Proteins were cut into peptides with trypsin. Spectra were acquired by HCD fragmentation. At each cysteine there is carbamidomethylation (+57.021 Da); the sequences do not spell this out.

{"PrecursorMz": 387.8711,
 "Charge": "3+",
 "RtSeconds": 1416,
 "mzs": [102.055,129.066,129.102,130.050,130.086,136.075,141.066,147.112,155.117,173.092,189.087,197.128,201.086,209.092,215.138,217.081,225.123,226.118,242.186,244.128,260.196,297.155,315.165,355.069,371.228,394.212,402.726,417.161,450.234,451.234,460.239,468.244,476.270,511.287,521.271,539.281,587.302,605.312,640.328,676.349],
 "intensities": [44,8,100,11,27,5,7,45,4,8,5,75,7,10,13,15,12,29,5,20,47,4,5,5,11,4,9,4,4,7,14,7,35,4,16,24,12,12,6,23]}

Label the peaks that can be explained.
y1	147.112
y2	260.196
y4	476.270
y5	605.312
y6	676.349
y7++	402.726
y8++	460.239
y1-H2O	129.102
y1-NH3	130.086
y2-H2O	242.186
y3-H2O	371.228
y5-H2O	587.302
y7-NH3++	394.212
y8-H2O++	451.234
b2-H2O	225.123
b4-H2O	468.244
b5-H2O	539.281
a1	102.055
a2	215.138
int(AE-CO)	173.092
int(ES-CO)	189.087
int(AE)	201.086
int(ES)	217.081
int(DK)	244.128
int(DKA)	315.165
int(AESE)	417.161

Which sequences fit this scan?
ELDKAESEIK [0.99]

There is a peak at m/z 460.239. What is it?
m/z: 460.239 | Ion: y8++ | Description: the last 8 residues (DKAESEIK), charge 2+